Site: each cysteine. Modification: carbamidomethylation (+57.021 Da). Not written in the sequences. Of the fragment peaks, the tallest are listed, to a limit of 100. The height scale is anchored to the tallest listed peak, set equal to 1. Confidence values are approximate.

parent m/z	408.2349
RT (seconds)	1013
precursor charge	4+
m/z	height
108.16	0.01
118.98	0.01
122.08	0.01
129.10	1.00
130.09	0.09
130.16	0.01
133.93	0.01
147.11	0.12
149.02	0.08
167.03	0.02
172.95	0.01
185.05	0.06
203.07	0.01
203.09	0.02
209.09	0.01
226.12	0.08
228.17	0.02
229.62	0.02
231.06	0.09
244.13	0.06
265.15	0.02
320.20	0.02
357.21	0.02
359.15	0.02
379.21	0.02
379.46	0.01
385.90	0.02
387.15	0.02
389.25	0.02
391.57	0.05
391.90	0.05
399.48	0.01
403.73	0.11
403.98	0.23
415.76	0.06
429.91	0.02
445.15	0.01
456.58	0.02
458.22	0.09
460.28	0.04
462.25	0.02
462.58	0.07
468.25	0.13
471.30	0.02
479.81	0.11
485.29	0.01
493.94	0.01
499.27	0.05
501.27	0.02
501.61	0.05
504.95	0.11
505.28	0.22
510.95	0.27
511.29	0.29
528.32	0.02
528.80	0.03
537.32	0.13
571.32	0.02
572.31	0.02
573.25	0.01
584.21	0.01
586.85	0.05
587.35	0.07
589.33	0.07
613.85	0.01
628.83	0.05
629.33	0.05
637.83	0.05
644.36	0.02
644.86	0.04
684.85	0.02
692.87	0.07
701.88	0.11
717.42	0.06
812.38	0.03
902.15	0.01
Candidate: VKDDVDKLKEANKK
Confidence: high
PTMs: none
Elemental formula: C70H124N20O24
Calculated mass: 1628.9097 Da
Precursor error: +0.5 ppm
Cleavages seen: 12 of 13
Order not fixed by the main ion series: N12-K13
Matched peaks: y1-H2O (129.10), y13³⁺+i (511.29), y13³⁺ (510.95), p-NH3⁴⁺ (403.98), y12³⁺ (468.25), y9²⁺ (537.32), y1 (147.11), y12²⁺ (701.88), y8²⁺ (479.81), p-H2O⁴⁺ (403.73), y1-NH3 (130.09), int(DD) (231.06), b4 (458.22), y12-H2O²⁺ (692.87), y5 (589.33), int(KD) (244.13), y6 (717.42), y7²⁺ (415.76), y10³⁺+i (391.90), y10³⁺ (391.57), y10²⁺ (586.85), y4 (460.28), y9-NH3²⁺ (528.80), y8³⁺ (320.20), y9-H2O²⁺ (528.32), int(KDD) (359.15), b4²⁺ (229.62), y5-H2O (571.32), y11²⁺ (644.36), b2 (228.17), int(DKL) (357.21), y5-NH3 (572.31), y8-NH3²⁺ (471.30), y3 (389.25), y11³⁺ (429.91), int(DD-CO) (203.07), int(DDVD) (445.15)

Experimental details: Taxonomy: Homo sapiens. Conditions of this sample: strain: HEK293; material: cells; extract: anti-FLAG immunoprecipitate. Protease: trypsin. Fragmentation was done with HCD.